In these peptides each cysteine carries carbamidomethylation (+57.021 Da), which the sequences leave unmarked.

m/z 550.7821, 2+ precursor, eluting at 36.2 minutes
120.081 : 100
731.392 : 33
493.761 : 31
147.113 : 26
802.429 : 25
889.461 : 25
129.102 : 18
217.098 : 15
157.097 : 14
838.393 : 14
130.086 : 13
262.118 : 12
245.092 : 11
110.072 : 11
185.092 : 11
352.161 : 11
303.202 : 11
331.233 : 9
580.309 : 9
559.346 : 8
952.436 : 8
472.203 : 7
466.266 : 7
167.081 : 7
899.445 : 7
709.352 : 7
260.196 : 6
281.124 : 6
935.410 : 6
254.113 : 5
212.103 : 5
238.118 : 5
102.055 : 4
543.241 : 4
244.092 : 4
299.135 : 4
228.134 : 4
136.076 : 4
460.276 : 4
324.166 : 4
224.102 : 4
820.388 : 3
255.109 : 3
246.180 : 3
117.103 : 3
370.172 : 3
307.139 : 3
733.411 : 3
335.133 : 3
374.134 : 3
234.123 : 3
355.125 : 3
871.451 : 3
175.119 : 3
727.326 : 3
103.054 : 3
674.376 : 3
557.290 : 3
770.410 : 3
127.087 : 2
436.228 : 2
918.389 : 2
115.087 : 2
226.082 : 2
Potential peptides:
- GGPSAGDVEAIK 99%
Molecular formula: C46H77N13O18; Bond coverage: 10 of 11; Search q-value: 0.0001; Neutral mass: 1099.550 Da; Order taken from the database: none
Peak labels: E immonium at 102.055; y1-H2O at 129.102; y1-NH3 at 130.086; y1 at 147.113; b3 at 212.103; int(AGD) at 244.092; y2 at 260.196; b4-H2O at 281.124; b4 at 299.135; y3 at 331.233; b5-H2O at 352.161; b5 at 370.172; y9-H2O++ at 436.228; y4 at 460.276; y10++ at 493.761; y5 at 559.346; y6 at 674.376; y7 at 731.392; y8 at 802.429; y9-H2O at 871.451; y9 at 889.461
Further peaks fit a co-eluting peptide: FNEENYGVK [z=2] - y2 at 246.180; b2 at 262.118; y3 at 303.202; y4 at 466.266; y5 at 580.309; y6 at 709.352; y7 at 838.393; y8 at 952.436

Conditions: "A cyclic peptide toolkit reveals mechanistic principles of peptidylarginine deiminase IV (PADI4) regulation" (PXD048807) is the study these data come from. The sample derives from Mus musculus. Experimental condition: strain: E14 mouse embryonic stem cells; material: cell lysate; genotype: stable expression of human PADI4; extract: cyclic peptide pull-down. The sample was digested using trypsin. MS instrument: Q Exactive | fragmentation: HCD.